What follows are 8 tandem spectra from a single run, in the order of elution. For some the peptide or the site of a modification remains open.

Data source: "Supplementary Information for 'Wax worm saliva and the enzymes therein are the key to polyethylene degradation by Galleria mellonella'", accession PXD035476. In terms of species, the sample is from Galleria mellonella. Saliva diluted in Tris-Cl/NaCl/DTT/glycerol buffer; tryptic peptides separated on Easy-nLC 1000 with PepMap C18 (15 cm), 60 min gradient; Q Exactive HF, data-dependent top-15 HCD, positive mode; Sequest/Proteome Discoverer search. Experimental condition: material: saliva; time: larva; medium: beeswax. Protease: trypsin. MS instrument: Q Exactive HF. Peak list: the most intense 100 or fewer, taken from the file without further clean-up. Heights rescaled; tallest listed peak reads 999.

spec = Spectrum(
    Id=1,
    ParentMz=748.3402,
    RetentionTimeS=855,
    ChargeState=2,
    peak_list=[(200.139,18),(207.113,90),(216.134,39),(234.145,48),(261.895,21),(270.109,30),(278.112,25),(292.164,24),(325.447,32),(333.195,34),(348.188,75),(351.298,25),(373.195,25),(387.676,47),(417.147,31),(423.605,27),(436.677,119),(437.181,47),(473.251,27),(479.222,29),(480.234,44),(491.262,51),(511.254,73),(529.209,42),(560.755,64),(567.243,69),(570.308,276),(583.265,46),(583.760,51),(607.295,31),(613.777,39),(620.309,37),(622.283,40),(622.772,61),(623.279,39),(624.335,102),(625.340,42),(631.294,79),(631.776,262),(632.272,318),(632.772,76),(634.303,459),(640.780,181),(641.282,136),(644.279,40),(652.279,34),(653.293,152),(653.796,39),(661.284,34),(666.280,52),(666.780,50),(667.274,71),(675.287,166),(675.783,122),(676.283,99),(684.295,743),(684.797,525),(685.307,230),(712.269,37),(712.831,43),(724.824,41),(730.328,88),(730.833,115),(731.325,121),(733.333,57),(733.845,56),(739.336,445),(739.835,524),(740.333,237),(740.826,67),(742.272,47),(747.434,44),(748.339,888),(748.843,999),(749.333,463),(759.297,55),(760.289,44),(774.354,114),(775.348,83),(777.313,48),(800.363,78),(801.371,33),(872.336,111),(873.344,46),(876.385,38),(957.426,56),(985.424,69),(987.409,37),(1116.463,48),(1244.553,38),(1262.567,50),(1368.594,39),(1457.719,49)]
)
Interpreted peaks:
- y2 +SK, 234.145
- y3 +N, 348.188
- y4 +Y, 511.254
- y5 +L, 624.335
- y6 +D(+37.95), 777.313
- y7 +V, 876.385
- y9^2 +QE, 567.243
- y10^2 +K, 631.294
- y11^2 +Y, 712.831
- b4, 491.262
- b5 +E, 620.309
- b7 +VD(+37.95), 872.336
- b7^2, 436.677
- b8 +L, 985.424
- b10^2 +YN, 631.776
- b11^2 +S, 675.287
- y2-H2O, 216.134
- y6-H2O, 759.297
- y6-NH3, 760.289
- y8-H2O, 987.409
- y9-NH3, 1116.463
- y10-NH3, 1244.553
- y10-H2O^2, 622.283
- b4-H2O, 473.251
- b10-H2O^2, 622.772
- b11-H2O^2, 666.280
- a2, 207.113
- parent-H2O^2, 739.336
- parent-NH3^2, 739.835
- parent^2, 748.339
- YN internal, 278.112
- YK internal, 292.164
- b7^2 iso1, 437.181
- b10-H2O^2 iso1, 623.279
- y5 iso1, 625.340
- b10^2 iso1, 632.272
- b10^2 iso2, 632.772
- b11-H2O^2 iso1, 666.780
- b11^2 iso1, 675.783
- b11^2 iso2, 676.283
- parent-NH3^2 iso1, 740.333
- parent^2 iso1, 748.843
- b7 iso1, 873.344
Peptide: AYKQEVDLYNSK and a calcium ion in place of two protons (+37.947 Da), position not fixed by the fragments
Estimated confidence: probable, 90%
Other possibilities: none close

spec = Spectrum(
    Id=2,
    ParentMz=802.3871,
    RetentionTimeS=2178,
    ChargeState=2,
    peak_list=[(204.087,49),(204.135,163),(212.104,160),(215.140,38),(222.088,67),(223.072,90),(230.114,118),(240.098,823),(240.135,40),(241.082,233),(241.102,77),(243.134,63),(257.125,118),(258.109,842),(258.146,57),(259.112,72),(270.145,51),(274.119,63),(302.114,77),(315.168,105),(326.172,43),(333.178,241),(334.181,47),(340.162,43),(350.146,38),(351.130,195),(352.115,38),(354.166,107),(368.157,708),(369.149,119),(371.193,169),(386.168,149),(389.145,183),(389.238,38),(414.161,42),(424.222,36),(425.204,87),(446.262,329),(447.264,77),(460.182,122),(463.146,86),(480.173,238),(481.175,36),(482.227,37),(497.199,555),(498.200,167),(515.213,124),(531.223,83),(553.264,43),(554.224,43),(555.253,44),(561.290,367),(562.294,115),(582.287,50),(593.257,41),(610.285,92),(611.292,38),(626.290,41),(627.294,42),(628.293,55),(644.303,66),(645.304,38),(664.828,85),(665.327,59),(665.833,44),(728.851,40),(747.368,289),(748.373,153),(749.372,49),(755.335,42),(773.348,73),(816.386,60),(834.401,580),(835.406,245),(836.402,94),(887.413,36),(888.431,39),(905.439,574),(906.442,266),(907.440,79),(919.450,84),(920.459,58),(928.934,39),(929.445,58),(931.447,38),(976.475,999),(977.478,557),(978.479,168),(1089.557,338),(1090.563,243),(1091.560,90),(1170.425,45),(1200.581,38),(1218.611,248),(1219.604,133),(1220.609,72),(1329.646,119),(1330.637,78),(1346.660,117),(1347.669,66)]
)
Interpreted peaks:
- y1 +K(+57.02), 204.135
- y2 +E, 333.178
- y3 +L, 446.262
- y4 +D, 561.290
- y5 +W, 747.368
- y6 +S, 834.401
- y7 +A, 905.439
- y8 +A, 976.475
- y9 +I, 1089.557
- y10 +E, 1218.611
- y11 +Q, 1346.660
- b2 +EQ, 258.109
- b3 +Q, 386.168
- b4 +E, 515.213
- b5 +I, 628.293
- y2-H2O, 315.168
- y6-H2O, 816.386
- y10-H2O, 1200.581
- y11-NH3, 1329.646
- y11-H2O^2, 664.828
- b2-H2O, 240.098
- b2-NH3, 241.082
- b3-H2O, 368.157
- b4-H2O, 497.199
- b5-H2O, 610.285
- a2, 230.114
- EI-CO internal, 215.140
- EI internal, 243.134
- QQ internal, 257.125
- SW internal, 274.119
- WD internal, 302.114
- QEI internal, 371.193
- SWD internal, 389.145
- ASWD internal, 460.182
- b2-H2O iso1, 241.102
- b2 iso1, 259.112
- y2 iso1, 334.181
- y3 iso1, 447.264
- b4-H2O iso1, 498.200
- y4 iso1, 562.294
- b5-H2O iso1, 611.292
- y11-H2O^2 iso1, 665.327
- y11-H2O^2 iso2, 665.833
- y5 iso1, 748.373
- y5 iso2, 749.372
- y6 iso1, 835.406
- y6 iso2, 836.402
- y7 iso1, 906.442
- y7 iso2, 907.440
- y8 iso1, 977.478
- y8 iso2, 978.479
- y9 iso1, 1090.563
- y9 iso2, 1091.560
- y10 iso1, 1219.604
- y10 iso2, 1220.609
- y11 iso1, 1347.669
Peptide: EQQEIAASWDLEK(+57.02)
Estimated confidence: likely, 70%
Other possibilities: none close

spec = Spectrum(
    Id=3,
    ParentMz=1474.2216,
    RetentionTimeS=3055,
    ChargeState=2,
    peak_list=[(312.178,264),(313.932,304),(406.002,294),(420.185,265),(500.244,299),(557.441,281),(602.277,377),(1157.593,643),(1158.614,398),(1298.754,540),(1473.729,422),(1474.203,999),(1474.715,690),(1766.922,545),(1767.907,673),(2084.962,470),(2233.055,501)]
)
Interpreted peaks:
- y2 +HR, 312.178
- y17, 1766.922
- y20 +GTC(+57.02), 2084.962
- b6, 602.277
Peptide: ASVQTDIFGTC(+57.02)PTEAVSSQEGGSVLLHR at M+1
Estimated confidence: possible, 55%
Other possibilities: ASVQTDIFGTC(+57.02)PTEAVSSQ(+0.98)EGGSVLLHR [unlikely, 5%]

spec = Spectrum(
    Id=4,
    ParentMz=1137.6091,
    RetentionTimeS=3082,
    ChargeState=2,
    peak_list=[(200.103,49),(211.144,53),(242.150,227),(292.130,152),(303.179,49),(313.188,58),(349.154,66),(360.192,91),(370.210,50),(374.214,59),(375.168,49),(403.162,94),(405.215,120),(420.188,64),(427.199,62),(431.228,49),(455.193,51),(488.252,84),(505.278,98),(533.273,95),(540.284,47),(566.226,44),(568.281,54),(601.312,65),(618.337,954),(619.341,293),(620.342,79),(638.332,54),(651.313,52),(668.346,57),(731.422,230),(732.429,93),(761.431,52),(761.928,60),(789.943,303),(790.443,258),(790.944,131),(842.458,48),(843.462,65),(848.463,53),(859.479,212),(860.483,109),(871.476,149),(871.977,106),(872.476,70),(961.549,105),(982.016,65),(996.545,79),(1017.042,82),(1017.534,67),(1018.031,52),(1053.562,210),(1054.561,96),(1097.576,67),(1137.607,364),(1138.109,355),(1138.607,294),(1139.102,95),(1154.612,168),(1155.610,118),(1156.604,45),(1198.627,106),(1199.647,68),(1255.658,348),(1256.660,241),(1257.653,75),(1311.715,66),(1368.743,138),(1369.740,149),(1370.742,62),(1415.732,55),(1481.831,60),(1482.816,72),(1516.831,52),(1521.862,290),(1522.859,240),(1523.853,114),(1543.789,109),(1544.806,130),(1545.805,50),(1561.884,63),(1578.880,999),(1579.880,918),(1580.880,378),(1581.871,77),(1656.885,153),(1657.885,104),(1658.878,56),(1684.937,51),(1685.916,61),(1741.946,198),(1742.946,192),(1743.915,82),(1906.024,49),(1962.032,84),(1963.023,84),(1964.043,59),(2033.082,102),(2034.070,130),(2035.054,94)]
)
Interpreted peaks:
- y2 +QR, 303.179
- y3 +A, 374.214
- y5 +PF, 618.337
- y6 +I, 731.422
- y7 +Q, 859.479
- y8 +H(+57.02), 1053.562
- y9 +T, 1154.612
- y10 +T, 1255.658
- y11 +L, 1368.743
- y12 +L, 1481.831
- y13 +P, 1578.880
- y13^2, 789.943
- y14 +Y, 1741.946
- y14^2, 871.476
- y16 +GY, 1962.032
- y17 +A, 2033.082
- y17^2, 1017.042
- b2 +LQ, 242.150
- b3 +A, 313.188
- b4 +G, 370.210
- b5 +Y, 533.273
- b12, 1415.732
- b13 +Q, 1543.789
- b14 +I, 1656.885
- y5-NH3, 601.312
- y7-NH3, 842.458
- a5, 505.278
- parent^2, 1137.607
- QA internal, 200.103
- PL internal, 211.144
- AGY internal, 292.130
- QAGY internal, 420.188
- AGYY internal, 455.193
- y5 iso1, 619.341
- y5 iso2, 620.342
- y6 iso1, 732.429
- y13^2 iso1, 790.443
- y13^2 iso2, 790.944
- y7 iso1, 860.483
- y14^2 iso1, 871.977
- y14^2 iso2, 872.476
- y8 iso1, 1054.561
- parent^2 iso1, 1138.109
- parent^2 iso2, 1138.607
- parent^2 iso3, 1139.102
- y9 iso1, 1155.610
- y9 iso2, 1156.604
- y10 iso1, 1256.660
- y10 iso2, 1257.653
- y11 iso1, 1369.740
- y11 iso2, 1370.742
- b13 iso1, 1544.806
- b13 iso2, 1545.805
- y13 iso1, 1579.880
- y13 iso2, 1580.880
- y13 iso3, 1581.871
- b14 iso1, 1657.885
- b14 iso2, 1658.878
- y14 iso1, 1742.946
- y16 iso1, 1963.023
- y17 iso1, 2034.070
Peptide: LQAGYYPLLTTH(+57.02)QIPFAQR
Estimated confidence: likely, 75%
Other possibilities: none close

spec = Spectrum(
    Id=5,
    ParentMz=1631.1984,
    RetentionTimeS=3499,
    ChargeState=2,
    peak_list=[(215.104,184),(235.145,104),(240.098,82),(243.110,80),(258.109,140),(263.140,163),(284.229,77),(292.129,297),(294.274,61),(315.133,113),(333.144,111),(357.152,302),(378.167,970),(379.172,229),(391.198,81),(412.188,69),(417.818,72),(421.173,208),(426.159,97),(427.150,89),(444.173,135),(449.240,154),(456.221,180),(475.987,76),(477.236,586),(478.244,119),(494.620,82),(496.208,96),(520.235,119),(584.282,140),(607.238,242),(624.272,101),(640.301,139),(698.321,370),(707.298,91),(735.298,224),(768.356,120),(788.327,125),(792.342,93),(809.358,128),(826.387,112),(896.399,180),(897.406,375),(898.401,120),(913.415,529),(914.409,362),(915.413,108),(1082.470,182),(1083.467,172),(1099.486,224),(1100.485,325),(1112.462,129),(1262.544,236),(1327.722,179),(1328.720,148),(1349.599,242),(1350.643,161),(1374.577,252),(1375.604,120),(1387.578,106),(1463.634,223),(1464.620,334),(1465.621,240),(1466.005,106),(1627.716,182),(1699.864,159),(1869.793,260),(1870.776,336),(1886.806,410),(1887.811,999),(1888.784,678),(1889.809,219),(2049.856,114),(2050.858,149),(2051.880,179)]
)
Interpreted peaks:
- y3 +SNH, 357.152
- y4 +V, 456.221
- y5 +Q, 584.282
- y6 +N, 698.321
- y7 +Q, 826.387
- y8 +S, 913.415
- y9 +W, 1099.486
- y10 +Y, 1262.544
- y11 +S, 1349.599
- y12 +N, 1463.634
- y15 +PYY, 1886.806
- y16 +Y, 2049.856
- b2 +DV, 215.104
- b3 +Y, 378.167
- b4 +V, 477.236
- b5 +Y, 640.301
- b6 +Q, 768.356
- b7 +E, 897.406
- b11, 1374.577
- y7-NH3, 809.358
- y8-NH3, 896.399
- y9-NH3, 1082.470
- y15-NH3, 1869.793
- a4, 449.240
- VY-CO internal, 235.145
- QE-H2O internal, 240.098
- QN internal, 243.110
- QE internal, 258.109
- VY internal, 263.140
- YQ internal, 292.129
- QEG internal, 315.133
- VYQ internal, 391.198
- YQE internal, 421.173
- QEGE internal, 444.173
- PYYNSY internal, 788.327
- b3 iso1, 379.172
- b4 iso1, 478.244
- b7 iso1, 898.401
- y9-NH3 iso1, 1083.467
- y9 iso1, 1100.485
- y15 iso1, 1887.811
- y16 iso1, 2050.858
Peptide: DVYVYQEGEQYPYYNSYWSQNQVSNH at M+1
Estimated confidence: likely, 65%
Other possibilities: DVYVYQEGEQYPYYN(+0.98)SYWSQNQVSNH [unlikely, 30%]
Protein match: Arylphorin (LOC113516268, Q24995)

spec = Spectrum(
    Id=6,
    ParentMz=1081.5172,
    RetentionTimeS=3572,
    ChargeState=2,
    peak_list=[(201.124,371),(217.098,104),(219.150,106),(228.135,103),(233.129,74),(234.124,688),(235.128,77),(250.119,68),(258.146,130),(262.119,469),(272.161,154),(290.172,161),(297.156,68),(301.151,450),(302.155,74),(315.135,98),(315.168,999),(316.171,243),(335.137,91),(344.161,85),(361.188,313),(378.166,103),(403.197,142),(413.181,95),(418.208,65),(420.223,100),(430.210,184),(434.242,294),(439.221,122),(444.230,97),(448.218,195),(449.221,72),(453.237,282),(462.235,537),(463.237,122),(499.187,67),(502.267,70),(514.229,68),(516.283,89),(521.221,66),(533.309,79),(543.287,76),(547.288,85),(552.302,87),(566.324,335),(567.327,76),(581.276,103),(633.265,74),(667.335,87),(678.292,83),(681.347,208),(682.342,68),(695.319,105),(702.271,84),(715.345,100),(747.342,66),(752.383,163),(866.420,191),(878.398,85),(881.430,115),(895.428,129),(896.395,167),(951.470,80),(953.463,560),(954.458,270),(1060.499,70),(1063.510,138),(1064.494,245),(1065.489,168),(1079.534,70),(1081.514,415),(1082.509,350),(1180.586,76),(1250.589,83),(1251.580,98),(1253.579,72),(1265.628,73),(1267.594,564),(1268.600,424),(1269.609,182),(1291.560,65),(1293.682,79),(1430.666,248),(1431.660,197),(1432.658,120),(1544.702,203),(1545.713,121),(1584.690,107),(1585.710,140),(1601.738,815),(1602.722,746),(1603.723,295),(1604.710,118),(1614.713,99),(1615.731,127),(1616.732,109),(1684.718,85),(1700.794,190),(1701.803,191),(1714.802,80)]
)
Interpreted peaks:
- y2 +E(+14.02)K, 290.172
- y3 +Y, 453.237
- y4 +L, 566.324
- y5 +D, 681.347
- y6 +A, 752.383
- y7 +N, 866.420
- y8 +S, 953.463
- y10 +WQ, 1267.594
- y11 +Y, 1430.666
- y12 +N, 1544.702
- y13 +G, 1601.738
- y14 +V, 1700.794
- b2 +SI, 201.124
- b3 +N, 315.168
- b4 +F, 462.235
- b8, 895.428
- y2-H2O, 272.161
- y10-NH3, 1250.589
- y13-NH3, 1584.690
- b3-H2O, 297.156
- b4-H2O, 444.230
- b5-H2O, 543.287
- b7-NH3, 715.345
- b8-NH3, 878.398
- b9-H2O, 1063.510
- b9-NH3, 1064.494
- a4, 434.242
- parent^2, 1081.514
- IN internal, 228.135
- NF-CO internal, 234.124
- NF internal, 262.119
- GNY internal, 335.137
- NFV internal, 361.188
- NFVG internal, 418.208
- NF-CO internal iso1, 235.128
- b3 iso1, 316.171
- b4 iso1, 463.237
- y4 iso1, 567.327
- y8 iso1, 954.458
- b9-NH3 iso1, 1065.489
- y10 iso1, 1268.600
- y10 iso2, 1269.609
- y11 iso1, 1431.660
- y11 iso2, 1432.658
- y12 iso1, 1545.713
- y14 iso1, 1701.803
Peptide: SINFVGNYWQSNADLYE(+14.02)K
Estimated confidence: probable, 90%
Other possibilities: none close
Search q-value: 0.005 | Protein match: Arylphorin (LOC113516268, Q24995) | Stretches of unproven order: S1-I2, W9-Q10, E17-K18

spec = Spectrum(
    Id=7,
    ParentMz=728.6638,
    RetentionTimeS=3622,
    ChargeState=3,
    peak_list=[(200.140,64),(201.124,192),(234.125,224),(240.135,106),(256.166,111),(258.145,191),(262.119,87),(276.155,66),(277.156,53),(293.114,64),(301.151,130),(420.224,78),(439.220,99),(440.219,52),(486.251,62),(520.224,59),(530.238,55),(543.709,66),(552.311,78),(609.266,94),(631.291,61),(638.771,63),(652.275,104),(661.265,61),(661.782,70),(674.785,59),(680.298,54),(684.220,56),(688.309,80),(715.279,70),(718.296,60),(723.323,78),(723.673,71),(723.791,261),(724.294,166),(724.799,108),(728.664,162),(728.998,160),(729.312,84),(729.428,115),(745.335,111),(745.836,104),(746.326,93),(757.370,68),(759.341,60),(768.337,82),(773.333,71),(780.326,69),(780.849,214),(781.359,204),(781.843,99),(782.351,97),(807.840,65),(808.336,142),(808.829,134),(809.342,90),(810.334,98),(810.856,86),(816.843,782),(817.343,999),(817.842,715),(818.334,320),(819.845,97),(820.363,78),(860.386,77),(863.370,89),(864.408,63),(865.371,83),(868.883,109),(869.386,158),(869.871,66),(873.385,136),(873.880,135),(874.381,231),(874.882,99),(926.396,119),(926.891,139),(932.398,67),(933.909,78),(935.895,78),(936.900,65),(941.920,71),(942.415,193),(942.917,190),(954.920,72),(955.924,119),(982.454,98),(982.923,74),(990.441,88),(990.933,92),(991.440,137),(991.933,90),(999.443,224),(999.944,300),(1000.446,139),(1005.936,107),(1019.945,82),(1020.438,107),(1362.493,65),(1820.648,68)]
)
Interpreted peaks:
- y2 +EK, 276.155
- y3 +Y, 439.220
- y4 +L, 552.311
- y10^2, 652.275
- y14^2, 868.883
- y15^2 +F, 942.415
- y16^2 +N, 999.443
- b3 +SVN, 301.151
- y2-H2O, 258.145
- y12-H2O^2, 781.843
- y13-H2O^2, 810.334
- y14-NH3^2, 860.386
- y15-NH3^2, 933.909
- y16-H2O^2, 990.441
- parent^3, 728.664
- parent^3 iso1, 728.998
- y12-H2O^2 iso1, 782.351
- y14^2 iso1, 869.386
- y15^2 iso1, 942.917
- y16^2 iso1, 999.944
- y16^2 iso2, 1000.446
Peptide: SVNFVGNYWQANVDLYEK, carrying a calcium ion in place of two protons (+37.947 Da) at an undetermined site
Estimated confidence: possible, 40%
Other possibilities: none close

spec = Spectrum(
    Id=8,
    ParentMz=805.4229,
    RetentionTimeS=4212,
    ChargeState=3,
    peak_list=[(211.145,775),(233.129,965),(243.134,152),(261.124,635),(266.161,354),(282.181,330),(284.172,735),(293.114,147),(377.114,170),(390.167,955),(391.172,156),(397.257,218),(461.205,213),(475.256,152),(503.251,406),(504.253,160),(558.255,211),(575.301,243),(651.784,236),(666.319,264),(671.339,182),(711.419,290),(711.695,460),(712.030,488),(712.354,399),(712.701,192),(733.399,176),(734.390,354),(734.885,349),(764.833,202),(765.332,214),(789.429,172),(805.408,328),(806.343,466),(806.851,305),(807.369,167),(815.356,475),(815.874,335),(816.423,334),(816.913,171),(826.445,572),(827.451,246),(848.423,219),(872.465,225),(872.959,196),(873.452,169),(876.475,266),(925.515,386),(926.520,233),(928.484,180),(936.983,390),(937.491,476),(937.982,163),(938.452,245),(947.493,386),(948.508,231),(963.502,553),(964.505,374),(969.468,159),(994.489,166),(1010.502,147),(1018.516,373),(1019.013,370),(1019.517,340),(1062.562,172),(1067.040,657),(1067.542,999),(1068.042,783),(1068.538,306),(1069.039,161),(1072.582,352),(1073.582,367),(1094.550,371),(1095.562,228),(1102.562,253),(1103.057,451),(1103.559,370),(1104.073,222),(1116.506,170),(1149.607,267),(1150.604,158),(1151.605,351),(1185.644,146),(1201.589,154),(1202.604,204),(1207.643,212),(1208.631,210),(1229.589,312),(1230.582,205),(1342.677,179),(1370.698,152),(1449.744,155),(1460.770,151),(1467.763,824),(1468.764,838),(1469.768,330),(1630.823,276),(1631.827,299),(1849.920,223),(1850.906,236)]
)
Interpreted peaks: none
Peptide: no confident match